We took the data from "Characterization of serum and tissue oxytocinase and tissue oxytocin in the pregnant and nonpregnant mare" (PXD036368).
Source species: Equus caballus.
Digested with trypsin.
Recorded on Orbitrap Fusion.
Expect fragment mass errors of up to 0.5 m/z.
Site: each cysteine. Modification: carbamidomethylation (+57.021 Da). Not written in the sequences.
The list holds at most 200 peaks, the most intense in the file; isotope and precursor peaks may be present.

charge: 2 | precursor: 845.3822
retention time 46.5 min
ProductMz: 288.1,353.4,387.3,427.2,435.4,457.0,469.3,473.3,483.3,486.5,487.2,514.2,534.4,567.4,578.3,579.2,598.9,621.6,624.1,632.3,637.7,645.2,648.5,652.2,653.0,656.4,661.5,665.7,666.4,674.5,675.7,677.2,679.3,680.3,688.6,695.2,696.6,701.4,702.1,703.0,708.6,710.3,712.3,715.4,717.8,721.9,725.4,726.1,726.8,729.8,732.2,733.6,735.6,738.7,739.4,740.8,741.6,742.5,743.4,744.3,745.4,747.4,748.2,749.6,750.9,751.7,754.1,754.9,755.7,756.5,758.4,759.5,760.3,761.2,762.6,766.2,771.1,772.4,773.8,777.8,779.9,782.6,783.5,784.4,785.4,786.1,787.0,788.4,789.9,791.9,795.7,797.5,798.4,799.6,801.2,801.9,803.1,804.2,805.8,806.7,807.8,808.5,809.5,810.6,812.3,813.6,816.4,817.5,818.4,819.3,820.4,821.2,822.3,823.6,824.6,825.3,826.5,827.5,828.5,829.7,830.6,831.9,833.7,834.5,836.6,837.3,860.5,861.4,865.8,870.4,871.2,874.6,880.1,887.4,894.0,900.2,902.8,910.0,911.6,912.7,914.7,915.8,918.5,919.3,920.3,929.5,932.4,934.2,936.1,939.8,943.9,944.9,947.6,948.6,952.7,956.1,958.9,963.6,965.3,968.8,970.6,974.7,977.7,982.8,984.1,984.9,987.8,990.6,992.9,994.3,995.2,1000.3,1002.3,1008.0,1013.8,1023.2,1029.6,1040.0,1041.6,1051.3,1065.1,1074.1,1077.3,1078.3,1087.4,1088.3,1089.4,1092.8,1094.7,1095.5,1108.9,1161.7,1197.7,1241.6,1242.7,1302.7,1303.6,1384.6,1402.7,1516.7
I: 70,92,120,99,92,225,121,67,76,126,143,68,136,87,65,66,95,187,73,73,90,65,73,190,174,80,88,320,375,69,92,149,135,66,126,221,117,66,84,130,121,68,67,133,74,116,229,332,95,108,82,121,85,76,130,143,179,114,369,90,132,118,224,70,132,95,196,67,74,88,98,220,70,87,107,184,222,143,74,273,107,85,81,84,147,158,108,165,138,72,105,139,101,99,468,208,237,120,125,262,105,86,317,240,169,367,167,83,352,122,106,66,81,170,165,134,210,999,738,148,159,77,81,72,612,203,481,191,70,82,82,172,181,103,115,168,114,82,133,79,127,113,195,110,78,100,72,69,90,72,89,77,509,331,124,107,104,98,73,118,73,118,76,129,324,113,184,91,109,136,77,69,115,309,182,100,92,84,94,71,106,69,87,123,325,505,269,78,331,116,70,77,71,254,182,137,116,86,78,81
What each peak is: y3 at 387.3, y4 at 534.4, b5-H2O at 578.3, b5-NH3 at 579.2, a6 at 715.4, b6-H2O at 725.4, b6 at 743.4, b6 13C at 744.3, b7-H2O at 812.3, prec-H2O²⁺ at 836.6, y7 at 860.5, y7 13C at 861.4, y8 at 947.6, y8 13C at 948.6, b9 at 1041.6, y9 at 1094.7, y9 13C at 1095.5, y10 at 1241.6, y10 13C at 1242.7, b12-H2O at 1384.6, b12 at 1402.7
Best match: N(+0.98)GEFFM(+15.99)SPNDFVIR, probable, 85%
Elemental formula: C76H108N18O24S
Theoretical neutral mass: 1688.7505 Da
Precursor error: -0.4 ppm
Bond coverage: 8 of 13
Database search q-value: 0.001
Order not shown by the fragments: N1-F4, P8-N9, I13-R14